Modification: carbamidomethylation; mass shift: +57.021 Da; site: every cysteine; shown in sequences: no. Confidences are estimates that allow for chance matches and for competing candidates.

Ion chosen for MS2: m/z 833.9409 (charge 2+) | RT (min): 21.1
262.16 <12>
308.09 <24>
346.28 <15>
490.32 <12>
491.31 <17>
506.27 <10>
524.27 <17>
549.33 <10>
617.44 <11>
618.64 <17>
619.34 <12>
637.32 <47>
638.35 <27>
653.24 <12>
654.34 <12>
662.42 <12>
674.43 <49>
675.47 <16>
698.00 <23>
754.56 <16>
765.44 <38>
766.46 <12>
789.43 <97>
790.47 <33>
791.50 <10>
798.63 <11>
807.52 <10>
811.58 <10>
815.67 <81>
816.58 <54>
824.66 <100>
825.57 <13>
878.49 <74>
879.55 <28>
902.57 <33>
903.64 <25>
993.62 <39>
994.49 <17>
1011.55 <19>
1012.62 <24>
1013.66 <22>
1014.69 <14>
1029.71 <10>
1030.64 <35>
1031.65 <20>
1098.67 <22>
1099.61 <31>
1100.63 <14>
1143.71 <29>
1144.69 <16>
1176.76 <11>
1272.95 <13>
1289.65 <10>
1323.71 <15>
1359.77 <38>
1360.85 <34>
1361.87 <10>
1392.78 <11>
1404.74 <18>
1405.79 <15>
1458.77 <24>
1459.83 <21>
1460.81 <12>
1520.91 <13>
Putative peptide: AHVSEIQIN[Deamidated]GGTIAQK
Chance of being right: 99%
Monoisotopic mass: 1665.8686 Da
Error: -0.8 ppm
Explained intensity: 61%
Cleavages seen: 12 of 15
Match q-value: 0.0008
Neutral mass: 1665.867 Da
Stretches of unproven order: S4-E5, G11-I13
Fragment assignments:
262.16 <12> (n/a)
308.09 <24> (b3)
346.28 <15> (y3)
490.32 <12> (n/a)
491.31 <17> (n/a)
506.27 <10> (b5-H2O)
524.27 <17> (b5)
549.33 <10> (n/a)
617.44 <11> (y6)
618.64 <17> (n/a)
619.34 <12> (b6-H2O)
637.32 <47> (b6)
638.35 <27> (n/a)
653.24 <12> (n/a)
654.34 <12> (n/a)
662.42 <12> (n/a)
674.43 <49> (y7)
675.47 <16> (y7 iso1)
698.00 <23> (n/a)
754.56 <16> (n/a)
765.44 <38> (b7)
766.46 <12> (b7 iso1)
789.43 <97> (y8)
790.47 <33> (y8 iso1)
791.50 <10> (n/a)
798.63 <11> (y15^2)
807.52 <10> (n/a)
811.58 <10> (n/a)
815.67 <81> (n/a)
816.58 <54> (n/a)
824.66 <100> (prec-H2O^2)
825.57 <13> (n/a)
878.49 <74> (b8)
879.55 <28> (b8 iso1)
902.57 <33> (y9)
903.64 <25> (n/a)
993.62 <39> (b9)
994.49 <17> (b9 iso1)
1011.55 <19> (n/a)
1012.62 <24> (y10-H2O)
1013.66 <22> (n/a)
1014.69 <14> (n/a)
1029.71 <10> (n/a)
1030.64 <35> (y10)
1031.65 <20> (y10 iso1)
1098.67 <22> (n/a)
1099.61 <31> (n/a)
1100.63 <14> (n/a)
1143.71 <29> (y11)
1144.69 <16> (y11 iso1)
1176.76 <11> (n/a)
1272.95 <13> (n/a)
1289.65 <10> (n/a)
1323.71 <15> (n/a)
1359.77 <38> (y13)
1360.85 <34> (y13 iso1)
1361.87 <10> (n/a)
1392.78 <11> (b14)
1404.74 <18> (n/a)
1405.79 <15> (n/a)
1458.77 <24> (y14)
1459.83 <21> (y14 iso1)
1460.81 <12> (n/a)
1520.91 <13> (b15)

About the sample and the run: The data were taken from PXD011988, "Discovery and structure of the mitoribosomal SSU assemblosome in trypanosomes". The sample derives from Trypanosoma brucei brucei TREU927. Sample details: strain: TREU927; material: affinity-purified mitoribosomal small subunit assembly intermediate. Digest: trypsin. Recorded on LTQ Orbitrap Elite. MS2 resolution: low (0.5 m/z tolerance).